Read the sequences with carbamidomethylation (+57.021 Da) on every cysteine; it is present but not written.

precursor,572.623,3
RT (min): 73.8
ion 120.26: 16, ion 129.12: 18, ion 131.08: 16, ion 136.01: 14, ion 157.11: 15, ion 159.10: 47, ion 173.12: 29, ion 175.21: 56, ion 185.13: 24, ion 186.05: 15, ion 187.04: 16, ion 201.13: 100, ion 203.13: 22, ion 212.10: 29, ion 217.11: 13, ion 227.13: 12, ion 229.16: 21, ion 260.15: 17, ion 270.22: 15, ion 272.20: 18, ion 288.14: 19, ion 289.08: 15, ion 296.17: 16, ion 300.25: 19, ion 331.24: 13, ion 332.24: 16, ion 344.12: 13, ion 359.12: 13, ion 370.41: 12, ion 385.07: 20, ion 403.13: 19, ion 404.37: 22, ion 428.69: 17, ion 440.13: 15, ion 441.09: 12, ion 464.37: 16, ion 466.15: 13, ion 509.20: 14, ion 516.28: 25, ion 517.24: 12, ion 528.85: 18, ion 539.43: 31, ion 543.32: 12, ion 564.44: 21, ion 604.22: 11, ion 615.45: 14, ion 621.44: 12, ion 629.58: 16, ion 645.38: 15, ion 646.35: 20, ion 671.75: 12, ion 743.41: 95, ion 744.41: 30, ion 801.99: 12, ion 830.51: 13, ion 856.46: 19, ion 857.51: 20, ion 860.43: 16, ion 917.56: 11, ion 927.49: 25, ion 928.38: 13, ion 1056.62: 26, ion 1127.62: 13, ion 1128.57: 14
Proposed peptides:
#1 ASAEVMAEAIGFHLNR (0.99)
Calculated monoisotopic mass: 1714.8461 Da; Bonds covered: 9 of 15; Source protein: 23s ribosomal RNA methyltransferase (MSMEG_5687, A0R432); Position in protein: 88-103; Taxon: Mycolicibacterium smegmatis
Fragment matches: 131.08: a2; 157.11: y1-H2O; 159.10: b2; 175.21: y1; 212.10: b3-H2O; 270.22: y4(2+); 359.12: b4; 464.37: y8(2+); 528.85: y9(2+); 539.43: y4; 564.44: y10(2+); 743.41: y6; 744.41: y6 iso1; 856.46: y7; 860.43: b9; 927.49: y8; 928.38: y8 iso1; 1056.62: y9; 1127.62: y10

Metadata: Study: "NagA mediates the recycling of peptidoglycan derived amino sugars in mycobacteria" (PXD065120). Species: Mycolicibacterium smegmatis. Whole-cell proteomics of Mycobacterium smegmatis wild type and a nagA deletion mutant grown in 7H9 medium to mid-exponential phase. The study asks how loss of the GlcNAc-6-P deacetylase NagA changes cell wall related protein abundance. For digestion, trypsin was used. Run on Orbitrap Fusion. The fragment scans are low resolution (about ±0.5 m/z).